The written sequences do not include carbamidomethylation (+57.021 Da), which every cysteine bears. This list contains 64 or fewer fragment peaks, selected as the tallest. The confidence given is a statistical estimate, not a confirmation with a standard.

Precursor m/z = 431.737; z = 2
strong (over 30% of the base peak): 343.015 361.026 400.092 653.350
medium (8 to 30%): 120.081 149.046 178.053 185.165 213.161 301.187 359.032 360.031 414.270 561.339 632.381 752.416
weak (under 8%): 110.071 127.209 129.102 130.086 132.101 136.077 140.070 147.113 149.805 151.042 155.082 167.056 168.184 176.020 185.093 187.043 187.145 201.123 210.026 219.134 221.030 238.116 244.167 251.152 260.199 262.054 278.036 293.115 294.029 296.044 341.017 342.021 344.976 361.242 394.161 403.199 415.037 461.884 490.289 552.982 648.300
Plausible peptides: {"ETAFLGPK": 0.95}
Molecular formula: C40H63N9O12 | Share of listed intensity explained: 17% | Cleavages seen: 6 of 7 | Precursor neutral mass: 861.459 Da | Order taken from the database: E1-T2
Fragment ions: 120.081 imm F | 129.102 y1-H2O | 130.086 y1-NH3 | 147.113 y1 | 244.167 y2 | 301.187 y3 | 414.270 y4 | 561.339 y5 | 632.381 y6

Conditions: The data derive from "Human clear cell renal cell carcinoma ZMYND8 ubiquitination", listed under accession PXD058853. Sample organism: Homo sapiens. Conditions of this sample: strain: HEK293T; material: cell lysate immunoprecipitate; genotype: overexpression of tagged ZMYND8, ubiquitin and SPOP. The proteins were cleaved with trypsin. Instrument for these spectra: LTQ Orbitrap Elite. Fragments with a clear isotope pattern were recalculated as singly charged ions.